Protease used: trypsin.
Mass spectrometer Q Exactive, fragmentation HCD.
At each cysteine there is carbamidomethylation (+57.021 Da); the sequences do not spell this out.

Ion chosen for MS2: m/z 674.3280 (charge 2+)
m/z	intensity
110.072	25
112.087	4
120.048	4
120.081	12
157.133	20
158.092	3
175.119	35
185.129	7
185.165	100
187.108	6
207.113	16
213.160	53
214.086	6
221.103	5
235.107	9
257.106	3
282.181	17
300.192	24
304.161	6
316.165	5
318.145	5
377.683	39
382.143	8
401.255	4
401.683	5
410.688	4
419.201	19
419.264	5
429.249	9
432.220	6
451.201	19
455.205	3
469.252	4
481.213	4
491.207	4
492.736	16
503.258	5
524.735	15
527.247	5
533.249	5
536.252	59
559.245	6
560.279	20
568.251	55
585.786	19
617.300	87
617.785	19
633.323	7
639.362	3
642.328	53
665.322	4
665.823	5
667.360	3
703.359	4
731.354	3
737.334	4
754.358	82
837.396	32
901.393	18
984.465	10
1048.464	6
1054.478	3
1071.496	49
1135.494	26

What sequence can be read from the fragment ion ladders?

Precursor: m/z 674.3280; charge: 2+; neutral mass: 1346.641 Da.

The y series goes from the C-terminus, and its starting value is water plus a proton (19.018):
y1 175.119: +156.101 = R
y2 304.161: +129.042 = E
y3 432.220: +128.059 = Q
y4 503.258: +71.038 = A
y5 560.279: +57.021 = G
y6 617.300: +57.021 = G
y7 754.358: +137.058 = H
y8 901.393: +147.035 = M(+15.99)
y9 1048.464: +147.071 = F
y10 1135.494: +87.030 = S
MH+ minus the last y ion: 212.15 = possibly L/I + V

b series, reading in from the N-terminus, initial value a proton (1.007):
b2 213.160: +212.153 = possibly L/I + V
b3 300.192: +87.032 = S
b? 731.354: +431.162 = a stretch of undetermined residues

Putting the steps together: <212.153>SFM[+15.9949]HGGAQER. This is not a full sequence.

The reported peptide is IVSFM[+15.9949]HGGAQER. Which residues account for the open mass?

Gap 212.153 -> IV (212.152)
Its calculated mass is 1346.640 Da, and the precursor gives 1346.641.

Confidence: very strong
Interpreted peaks: a2+ = 185.165; y6+ = 617.300; y7+ = 754.358; y10-CH4SO++ = 536.252; y10++ = 568.251; b2+ = 213.160; precursor-CH4SO++ = 642.328; y10-CH4SO+ = 1071.496; y7++ = 377.683; y1+ = 175.119; y8-CH4SO+ = 837.396; y10+ = 1135.494; Imm-H = 110.072; b3+ = 300.192; y5+ = 560.279; y11++ = 617.785; y11-CH4SO++ = 585.786; y8-CH4SO++ = 419.201; y8++ = 451.201; y8+ = 901.393; b3-H2O+ = 282.181; int. SF-CO = 207.113; y9-CH4SO++ = 492.736; y9++ = 524.735; Imm-F = 120.081; y9-CH4SO+ = 984.465; b4-H2O+ = 429.249; int. SF = 235.107; int. SFM[+15.9949] = 382.143; int. VS = 187.108; y3+ = 432.220; y10-H2O++ = 559.245; y9+ = 1048.464; y2+ = 304.161; y4+ = 503.258; precursor-H2O++ iso1 = 665.823; precursor-H2O++ = 665.322; a6+ = 703.359; Imm-R-NH3 = 112.087; int. VSFM[+15.9949] = 481.213; y7-NH3+ = 737.334; y1-NH3+ = 158.092; b6+ = 731.354; b6-CH4SO+ = 667.360